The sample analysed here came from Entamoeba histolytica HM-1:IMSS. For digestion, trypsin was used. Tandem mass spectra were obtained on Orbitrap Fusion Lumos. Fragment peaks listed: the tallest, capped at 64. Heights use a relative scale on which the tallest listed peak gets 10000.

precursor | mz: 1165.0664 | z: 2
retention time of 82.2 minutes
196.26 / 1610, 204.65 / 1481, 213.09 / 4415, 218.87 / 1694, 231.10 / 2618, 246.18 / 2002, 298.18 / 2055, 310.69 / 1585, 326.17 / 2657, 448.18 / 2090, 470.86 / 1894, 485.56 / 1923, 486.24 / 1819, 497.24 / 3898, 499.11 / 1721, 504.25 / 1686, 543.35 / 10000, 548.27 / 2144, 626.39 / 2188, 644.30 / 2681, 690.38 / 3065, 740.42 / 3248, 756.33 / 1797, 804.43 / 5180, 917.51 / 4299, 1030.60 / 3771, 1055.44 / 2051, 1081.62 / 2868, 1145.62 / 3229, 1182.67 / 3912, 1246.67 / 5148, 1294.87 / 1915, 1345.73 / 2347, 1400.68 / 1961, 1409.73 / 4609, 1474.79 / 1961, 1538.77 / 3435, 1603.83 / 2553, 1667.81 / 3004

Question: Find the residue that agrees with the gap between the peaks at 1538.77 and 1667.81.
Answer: Spacing 129.04 -> glutamate (E), residue mass 129.04.

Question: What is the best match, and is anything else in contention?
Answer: ETINGFEEYTDLLNM(ox)PSLVK 99%

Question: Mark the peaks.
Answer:
b2-H2O: 213.09
b2: 231.10
y2: 246.18
int(PSL): 298.18
b3-H2O: 326.17
int(NGFE): 448.18
b5-H2O: 497.24
y5: 543.35
b6-H2O: 644.30
y6: 690.38
y7-CH4SO: 740.42
y7: 804.43
y8: 917.51
y9: 1030.60
y10-CH4SO: 1081.62
y10: 1145.62
y11-CH4SO: 1182.67
y11: 1246.67
y12-CH4SO: 1345.73
y12: 1409.73
y13-CH4SO: 1474.79
y13: 1538.77
y14: 1667.81